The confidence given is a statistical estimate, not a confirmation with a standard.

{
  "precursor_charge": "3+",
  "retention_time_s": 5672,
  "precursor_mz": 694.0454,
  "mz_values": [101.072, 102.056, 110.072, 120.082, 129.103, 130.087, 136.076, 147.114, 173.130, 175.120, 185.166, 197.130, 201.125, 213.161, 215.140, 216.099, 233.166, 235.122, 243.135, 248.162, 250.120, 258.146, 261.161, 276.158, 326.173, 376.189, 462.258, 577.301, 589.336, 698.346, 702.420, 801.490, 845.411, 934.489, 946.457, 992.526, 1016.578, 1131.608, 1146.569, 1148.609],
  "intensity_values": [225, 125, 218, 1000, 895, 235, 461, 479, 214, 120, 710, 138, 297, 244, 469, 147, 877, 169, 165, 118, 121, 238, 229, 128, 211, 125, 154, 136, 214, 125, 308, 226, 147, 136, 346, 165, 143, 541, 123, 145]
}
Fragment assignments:
y(1): 147.114
y(2): 276.158
y(4): 462.258
y(15)^2+: 934.489
b(2): 213.161
y(1)-18: 129.103
y(1)-17: 130.087
y(2)-18: 258.146
a(2): 185.166
immonium Q: 101.072
immonium E: 102.056
immonium H: 110.072
immonium F: 120.082
immonium Y: 136.076
Proposed peptides: {"VLSYKPHQFYEILSVEK": "90%"}
Chemical formula: C99H150N22O27 | Theoretical neutral mass: 2079.1041 Da | Error: +4.9 ppm | Bonds covered: 4 of 16 | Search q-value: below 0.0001 | Protein match: Type I HSP40 co-chaperone (HLJ1, A0A1D8PRI1) | Residues: 16-32 | Observed mass: 2079.114 Da | Order not fixed by the main ion series: V1-L2, S3-L13, S14-V15

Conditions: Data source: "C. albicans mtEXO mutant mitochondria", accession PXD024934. The sample derives from Candida albicans. Sample details: material: isolated mitochondria; extract: FASP trypsin digest. Proteolytic enzyme: trypsin. Instrument = LTQ Orbitrap Elite; fragmentation = HCD.